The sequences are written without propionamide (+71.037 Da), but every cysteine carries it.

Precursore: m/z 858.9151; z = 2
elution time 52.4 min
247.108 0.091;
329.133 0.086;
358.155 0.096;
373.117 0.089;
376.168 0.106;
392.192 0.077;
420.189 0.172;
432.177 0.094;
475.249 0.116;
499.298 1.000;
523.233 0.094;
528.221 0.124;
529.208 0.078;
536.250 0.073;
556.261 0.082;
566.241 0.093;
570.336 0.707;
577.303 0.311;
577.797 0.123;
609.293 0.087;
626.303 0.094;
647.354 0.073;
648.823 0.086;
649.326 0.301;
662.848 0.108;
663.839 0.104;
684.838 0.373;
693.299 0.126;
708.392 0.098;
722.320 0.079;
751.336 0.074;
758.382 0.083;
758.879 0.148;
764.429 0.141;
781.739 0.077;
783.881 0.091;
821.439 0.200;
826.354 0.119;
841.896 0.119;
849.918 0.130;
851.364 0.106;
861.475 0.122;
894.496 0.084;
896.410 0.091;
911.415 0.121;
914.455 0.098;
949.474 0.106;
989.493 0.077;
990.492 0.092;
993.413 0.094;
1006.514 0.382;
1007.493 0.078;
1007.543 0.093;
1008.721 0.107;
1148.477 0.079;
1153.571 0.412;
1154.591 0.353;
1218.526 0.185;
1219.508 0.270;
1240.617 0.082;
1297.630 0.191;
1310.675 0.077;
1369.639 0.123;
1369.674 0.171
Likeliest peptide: GGSFAGSFGGAGGHAPGVAR
Match confidence: 99%
PTMs: none
Formula: C74H109N25O23
Monoisotopic mass: 1715.8128 Da
Error: +1.6 ppm
Protein match: Heterogeneous nuclear ribonucleoprotein M (HNRNPM, P52272)
Residues the ladder does not order: G1-S3, G10-A11, G13-H14, P16-R20
Fragment assignments:
* 392.192 = a(5)
* 420.189 = b(5)
* 475.249 = y(11) 2+
* 499.298 = y(5)
* 570.336 = y(6)
* 577.303 = y(13) 2+
* 649.326 = y(15) 2+
* 684.838 = y(16) 2+
* 693.299 = b(8)-H2O
* 758.382 = y(17) 2+
* 758.879 = y(17) 2+ isotope
* 764.429 = y(8)
* 821.439 = y(9)
* 849.918 = prec-H2O 2+
* 989.493 = y(12)-NH3
* 990.492 = y(12)-NH3 isotope
* 1006.514 = y(12)
* 1153.571 = y(13)
* 1218.526 = b(15)
* 1240.617 = y(14)
* 1297.630 = y(15)

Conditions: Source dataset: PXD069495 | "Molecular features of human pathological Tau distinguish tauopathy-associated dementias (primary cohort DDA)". Material from Homo sapiens was analysed. Experimental condition: material: cerebral cortex; clinical group: Alzheimer disease; extract: sarkosyl-insoluble fraction. Digestion was done with trypsin. For these measurements the instrument was timsTOF Pro.